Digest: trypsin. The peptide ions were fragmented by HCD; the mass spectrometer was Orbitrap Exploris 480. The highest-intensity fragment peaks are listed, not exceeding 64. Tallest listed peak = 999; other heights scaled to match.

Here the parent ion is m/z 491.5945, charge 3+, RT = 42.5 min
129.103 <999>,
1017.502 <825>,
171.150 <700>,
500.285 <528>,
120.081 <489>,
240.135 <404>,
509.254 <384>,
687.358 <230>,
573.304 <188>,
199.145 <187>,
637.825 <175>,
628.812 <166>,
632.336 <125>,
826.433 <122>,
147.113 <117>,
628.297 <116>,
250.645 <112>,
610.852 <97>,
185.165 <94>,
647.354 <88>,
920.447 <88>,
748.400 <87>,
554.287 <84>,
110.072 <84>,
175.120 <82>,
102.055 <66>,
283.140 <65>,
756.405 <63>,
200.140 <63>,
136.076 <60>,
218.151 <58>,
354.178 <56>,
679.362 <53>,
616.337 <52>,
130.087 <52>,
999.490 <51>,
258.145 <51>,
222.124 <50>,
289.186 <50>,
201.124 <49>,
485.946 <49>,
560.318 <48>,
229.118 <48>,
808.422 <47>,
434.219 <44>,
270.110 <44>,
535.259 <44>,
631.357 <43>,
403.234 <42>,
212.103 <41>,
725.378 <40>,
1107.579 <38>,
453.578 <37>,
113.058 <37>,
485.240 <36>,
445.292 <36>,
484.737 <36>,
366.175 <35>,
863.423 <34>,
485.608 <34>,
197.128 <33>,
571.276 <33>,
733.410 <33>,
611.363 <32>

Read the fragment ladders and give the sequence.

The neutral mass of the precursor (m/z 491.5945, 3+) is 1471.762 Da.

y ladder, starting at 19.018 for water plus a proton, read from the C-terminus:
y1 147.113: +128.095 = K
y2 218.151: +71.038 = A
y3 289.186: +71.035 = A
y4 403.234: +114.048 = N
y5 500.285: +97.051 = P
y6 647.354: +147.069 = F
y7 748.400: +101.046 = T
y8 863.423: +115.023 = D
y9 920.447: +57.024 = G
y10 1017.502: +97.055 = P
Gap between the last y ion and the whole peptide (MH+): 455.27 = unidentified residues

b series | from N-terminus | start H+ (1.007):
b2 199.145: +198.138 = maybe V + V
b? 725.378: +526.233 = unidentified residues
b? 826.433: +101.055 = T

From b 199.145, y 1017.502 and the neutral mass: 257.13 = possibly A + W, or E + K, or R + T (order not shown)

Putting the steps together: [198.138 Da][257.13 Da]PGDTFPNAAK. This is not a full sequence.

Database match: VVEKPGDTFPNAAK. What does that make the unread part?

198.138: VV, 198.137 by calculation
257.13: EK, 257.138 by calculation
Whole peptide: calculated 1471.767 Da, measured 1471.762.

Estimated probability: 0.99
Peak annotations: immonium E 102.055; immonium F 120.081; y1-H2O 129.103; y1-NH3 130.087; y1 147.113; a2 171.150; b2 199.145; y2-H2O 200.140; y2-NH3 201.124; int PN 212.103; y2 218.151; int VE 229.118; int EK-H2O 240.135; y5^2 250.645; int EK 258.145; int PGD 270.110; int PNA 283.140; y3 289.186; int PNAA 354.178; y4 403.234; y5 500.285; y10^2 509.254; y11^2 573.304; y12-H2O^2 628.812; y12^2 637.825; y6 647.354; y13^2 687.358; b7 725.378; y7 748.400; b8-H2O 808.422; b8 826.433; y8 863.423; y9 920.447; y10-H2O 999.490; y10 1017.502